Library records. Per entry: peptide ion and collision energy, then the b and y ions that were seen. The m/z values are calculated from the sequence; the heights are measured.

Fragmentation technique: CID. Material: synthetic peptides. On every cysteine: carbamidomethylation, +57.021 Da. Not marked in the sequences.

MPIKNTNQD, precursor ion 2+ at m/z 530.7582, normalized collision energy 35
465.238 : 100 = y8++; 342.185 : 32 = b3+; 464.239 : 31 = b8++;
929.469 : 29 = y8+; 719.332 : 25 = y6+; 832.416 : 23 = y7+;
799.413 : 19 = b7+; 262.103 : 9 = y2+; 400.210 : 9 = b7++;
470.280 : 8 = b4+; 685.370 : 8 = b6+; 376.146 : 7 = y3+;
416.712 : 7 = y7++; 591.237 : 7 = y5+; 343.189 : 5 = b6++;
229.101 : 4 = b2+; 477.194 : 3 = y4+; 584.323 : 2 = b5+;
360.170 : 1 = y6++

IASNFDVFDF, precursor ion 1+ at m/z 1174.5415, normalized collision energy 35
1009.463 : 100 = b9+; 747.367 : 62 = b7+; 894.436 : 57 = b8+;
648.299 : 19 = b6+; 990.420 : 18 = y8+; 533.272 : 10 = b5+;
789.345 : 9 = y6+; 903.388 : 6 = y7+; 1061.457 : 4 = y9+;
428.182 : 2 = y3+; 527.250 : 2 = y4+; 642.277 : 2 = y5+

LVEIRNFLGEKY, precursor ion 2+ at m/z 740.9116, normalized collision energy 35
1171.647 : 100 = b10+; 985.583 : 69 = b8+; 650.375 : 26 = b11++;
570.314 : 23 = y9++; 1042.604 : 21 = b9+; 872.499 : 18 = b7+;
634.835 : 17 = y10++; 496.240 : 15 = y4+; 684.370 : 15 = y11++;
310.176 : 13 = y2+; 611.388 : 11 = b5+; 609.324 : 9 = y5+;
1026.537 : 9 = y8+; 1268.663 : 8 = y10+; 1299.742 : 7 = b11+;
870.436 : 6 = y7+; 1139.621 : 6 = y9+; 586.327 : 5 = b10++;
725.430 : 5 = b6+; 342.202 : 4 = b3+; 439.219 : 3 = y3+;
513.772 : 3 = y8++; 756.393 : 3 = y6+; 455.286 : 2 = b4+;
213.160 : 1 = b2+

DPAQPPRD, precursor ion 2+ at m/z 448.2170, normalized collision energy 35
484.251 : 100 = y4+; 412.183 : 65 = b4+; 284.124 : 13 = b3+;
612.310 : 10 = y5+; 213.087 : 5 = b2+; 390.704 : 4 = y7++;
683.347 : 4 = y6+; 342.177 : 2 = y6++; 387.199 : 1 = y3+

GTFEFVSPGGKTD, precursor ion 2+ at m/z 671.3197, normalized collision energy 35
574.283 : 100 = y6+; 661.315 : 58 = y7+; 768.356 : 56 = b7+;
604.801 : 55 = b12++; 582.256 : 36 = b5+; 760.384 : 31 = y8+;
1107.547 : 28 = b11+; 907.452 : 25 = y9+; 681.324 : 21 = b6+;
592.285 : 14 = y11++; 235.092 : 9 = y2+; 554.277 : 7 = b11++;
642.809 : 7 = y12++; 1036.495 : 7 = y10+; 435.187 : 6 = b4+;
477.230 : 6 = y5+; 287.645 : 4 = y6++; 363.187 : 3 = y3+;
979.452 : 3 = b10+; 420.209 : 2 = y4+; 865.409 : 2 = b8+;
922.430 : 2 = b9+; 1208.595 : 2 = b12+; 306.145 : 1 = b3+;
454.230 : 1 = y9++; 518.751 : 1 = y10++; 1183.563 : 1 = y11+

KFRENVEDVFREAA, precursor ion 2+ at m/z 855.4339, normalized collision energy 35
692.373 : 100 = y6+; 1018.495 : 89 = b8+; 775.392 : 22 = b12++;
710.870 : 20 = b11++; 807.400 : 17 = y7+; 810.910 : 17 = b13++;
903.468 : 16 = b7+; 717.852 : 12 = y12++; 791.386 : 11 = y13++;
1278.596 : 8 = y11+; 1149.553 : 7 = y10+; 432.272 : 4 = b3+;
593.304 : 4 = y5+; 675.357 : 4 = b5+; 774.426 : 4 = b6+;
936.442 : 4 = y8+; 1117.564 : 4 = b9+; 1264.632 : 4 = b10+;
561.314 : 3 = b4+; 1035.510 : 3 = y9+; 446.236 : 2 = y4+;
509.751 : 2 = b8++; 559.285 : 2 = b9++; 575.280 : 1 = y10++

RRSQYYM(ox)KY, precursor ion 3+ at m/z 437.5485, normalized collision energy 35
501.235 : 100 = b7++; 565.282 : 99 = b8++; 427.717 : 32 = b6++;
182.081 : 23 = y1+; 310.176 : 6 = y2+; 346.185 : 4 = b5++;
577.769 : 3 = y8++; 620.275 : 3 = y4+; 264.654 : 2 = b4++;
392.173 : 2 = y5++; 457.212 : 2 = y3+; 310.641 : 1 = y4++

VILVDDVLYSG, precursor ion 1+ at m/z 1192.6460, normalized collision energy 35
1030.582 : 100 = b9+; 1117.614 : 61 = b10+; 867.519 : 46 = b8+;
754.435 : 32 = b7+; 768.341 : 20 = y7+; 655.366 : 18 = b6+;
538.287 : 5 = y5+; 540.339 : 5 = b5+; 653.314 : 4 = y6+;
980.494 : 4 = y9+; 425.312 : 3 = b4+

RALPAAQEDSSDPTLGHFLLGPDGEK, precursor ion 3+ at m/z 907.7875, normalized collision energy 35
740.893 : 100 = y14++; 1241.576 : 89 = b12+; 1060.542 : 33 = b20++;
1195.093 : 32 = b23++; 602.278 : 27 = y6+; 1004.000 : 25 = b19++;
1169.595 : 23 = y11+; 952.485 : 19 = b9+; 975.515 : 19 = y9+;
828.446 : 16 = y8+; 885.439 : 15 = y17++; 1112.573 : 15 = y10+;
715.362 : 14 = y7+; 333.177 : 13 = y3+; 947.458 : 13 = b18++;
1288.125 : 12 = b25++; 873.924 : 11 = b17++; 563.778 : 10 = b11++;
1089.053 : 9 = b21++; 837.458 : 7 = b8+; 708.415 : 6 = b7+;
1223.604 : 6 = b24++; 545.257 : 5 = y5+; 556.790 : 5 = y10++;
1480.779 : 5 = y14+; 1552.760 : 5 = b15+; 1609.782 : 5 = b16+;
509.319 : 4 = b5+; 580.357 : 4 = b6+; 585.301 : 4 = y11++;
805.394 : 4 = b16++; 1039.517 : 4 = b10+; 1126.549 : 4 = b11+;
341.230 : 3 = b3+; 641.843 : 3 = y12++; 720.342 : 3 = b14++;
1282.679 : 3 = y12+; 438.282 : 2 = b4+; 776.884 : 2 = b15++;
798.407 : 2 = y15++; 841.923 : 2 = y16++; 1071.503 : 2 = y20++;
1439.676 : 2 = b14+; 621.291 : 1 = b12++; 669.818 : 1 = b13++;
692.367 : 1 = y13++; 942.952 : 1 = y18++; 1007.474 : 1 = y19++

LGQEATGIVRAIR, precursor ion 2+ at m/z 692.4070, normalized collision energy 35
1209.695 : 100 = b12+; 478.804 : 78 = y9++; 635.865 : 43 = y12++;
614.410 : 29 = y5+; 1025.574 : 27 = b10+; 607.354 : 25 = y11++;
869.473 : 25 = b9+; 359.240 : 24 = y3+; 784.515 : 20 = y7+;
885.563 : 18 = y8+; 499.251 : 16 = b5+; 543.325 : 16 = y10++;
1096.611 : 16 = b11+; 515.341 : 14 = y4+; 657.320 : 14 = b7+;
443.285 : 12 = y8++; 548.809 : 12 = b11++; 605.351 : 12 = b12++;
299.171 : 10 = b3+; 600.299 : 10 = b6+; 727.494 : 10 = y6+;
956.600 : 10 = y9+; 428.214 : 8 = b4+; 770.404 : 8 = b8+;
288.203 : 6 = y2+; 392.761 : 6 = y7++; 1085.643 : 4 = y10+;
364.250 : 2 = y6++; 513.291 : 2 = b10++

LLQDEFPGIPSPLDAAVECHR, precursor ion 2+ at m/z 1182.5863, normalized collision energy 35
1351.642 : 100 = y12+; 1618.801 : 42 = y15+; 842.394 : 25 = y7+;
1013.530 : 25 = b9+; 1167.557 : 17 = y10+; 809.904 : 15 = y15++;
843.425 : 10 = b7+; 1110.583 : 9 = b10+; 883.438 : 8 = y16++;
957.421 : 8 = y8+; 1005.473 : 8 = y18++; 1095.530 : 8 = b20++;
700.320 : 7 = y5+; 1069.502 : 7 = y19++; 1126.044 : 7 = y20++;
1521.748 : 6 = y14+; 1522.779 : 6 = b14+; 472.209 : 5 = y3+;
746.372 : 5 = b6+; 676.325 : 4 = y12++; 900.446 : 4 = b8+;
947.959 : 4 = y17++; 1294.668 : 4 = b12+; 1407.752 : 4 = b13+;
601.251 : 3 = y4+; 771.357 : 3 = y6+; 1070.505 : 3 = y9+;
1197.615 : 3 = b11+; 1464.726 : 3 = y13+; 1664.853 : 3 = b16+;
1763.921 : 3 = b17+; 1765.869 : 3 = y16+; 584.282 : 2 = y10++;
732.867 : 2 = y13++; 1254.590 : 2 = y11+; 1593.816 : 2 = b15+;
599.304 : 1 = b5+; 761.378 : 1 = y14++

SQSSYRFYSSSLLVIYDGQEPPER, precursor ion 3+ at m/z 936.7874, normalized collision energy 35
1156.047 : 100 = b20++; 498.267 : 49 = y4+; 1091.526 : 18 = b19++;
859.941 : 13 = b15++; 803.399 : 12 = b14++; 1090.480 : 11 = y9+;
812.390 : 8 = y7+; 627.310 : 7 = y5+; 753.865 : 7 = b13++;
1204.574 : 7 = b21++; 1203.564 : 6 = y10+; 927.417 : 5 = y8+;
998.986 : 5 = b17++; 895.452 : 4 = y16++; 1027.497 : 4 = b18++;
1605.791 : 4 = b14+; 755.368 : 3 = y6+; 851.936 : 3 = y15++;
856.395 : 3 = b7+; 602.286 : 2 = y10++; 808.420 : 2 = y14++;
1297.132 : 2 = y22++; 1302.632 : 2 = y11+; 378.188 : 1 = y6++;
401.214 : 1 = y3+; 697.323 : 1 = b12++; 709.326 : 1 = b6+;
1019.458 : 1 = b8+; 1506.722 : 1 = b13+; 1718.875 : 1 = b15+

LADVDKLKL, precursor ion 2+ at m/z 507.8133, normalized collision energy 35
451.271 : 100 = y8++; 442.266 : 69 = b8++; 830.498 : 69 = y7+;
415.753 : 64 = y7++; 616.403 : 38 = y5+; 755.430 : 37 = b7+;
300.155 : 30 = b3+; 185.128 : 27 = b2+; 501.376 : 21 = y4+;
715.471 : 21 = y6+; 883.525 : 18 = b8+; 901.535 : 13 = y8+;
260.197 : 11 = y2+; 642.346 : 9 = b6+; 399.224 : 8 = b4+;
373.281 : 6 = y3+; 514.251 : 6 = b5+; 358.239 : 5 = y6++;
378.219 : 1 = b7++

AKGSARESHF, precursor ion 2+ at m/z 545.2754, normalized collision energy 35
462.736 : 100 = b9++; 890.411 : 48 = y8+; 445.709 : 25 = y8++;
519.220 : 23 = y4+; 509.757 : 12 = y9++; 700.374 : 12 = b7+;
390.177 : 8 = y3+; 303.145 : 6 = y2+; 746.358 : 4 = y6+;
787.406 : 4 = b8+; 833.390 : 3 = y7+; 200.139 : 2 = b2+;
675.321 : 2 = y5+; 415.230 : 1 = b5+